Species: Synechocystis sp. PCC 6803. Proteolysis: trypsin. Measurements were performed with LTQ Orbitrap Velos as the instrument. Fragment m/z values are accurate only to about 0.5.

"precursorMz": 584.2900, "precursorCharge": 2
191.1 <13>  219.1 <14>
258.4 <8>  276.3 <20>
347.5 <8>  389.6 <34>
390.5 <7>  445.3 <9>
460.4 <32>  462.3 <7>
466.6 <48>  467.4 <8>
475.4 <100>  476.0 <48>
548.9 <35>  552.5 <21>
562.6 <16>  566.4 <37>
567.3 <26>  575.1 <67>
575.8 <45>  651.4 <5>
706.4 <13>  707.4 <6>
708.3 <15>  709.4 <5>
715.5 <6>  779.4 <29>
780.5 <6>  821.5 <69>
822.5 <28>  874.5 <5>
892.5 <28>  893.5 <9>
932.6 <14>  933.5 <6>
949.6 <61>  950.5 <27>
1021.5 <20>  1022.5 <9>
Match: AFQDM[+15.9949]VALEK
Chance of being right: 99%
Modified residues: oxidation on M5
Formula: C51H82N12O17S
Theoretical neutral mass: 1166.5642 Da
Precursor mass error: +1.1 ppm
Intensity explained: 67%
Bond coverage: 8 of 9
Labelled peaks: a2 (191.1), b2 (219.1), y2 (276.3), b4-NH3 (445.3), y4 (460.4), b4 (462.3), y8^2 (475.4), y9^2 (548.9), precursor-H2O^2 (575.1), y6 (706.4), y6+i (707.4), b6 (708.3), b6+i (709.4), b7 (779.4), b7+i (780.5), y7 (821.5), y7+i (822.5), b8-H2O (874.5), b8 (892.5), b8+i (893.5), y8-NH3 (932.6), y8-NH3+i (933.5), y8 (949.6), y8+i (950.5), b9 (1021.5), b9+i (1022.5)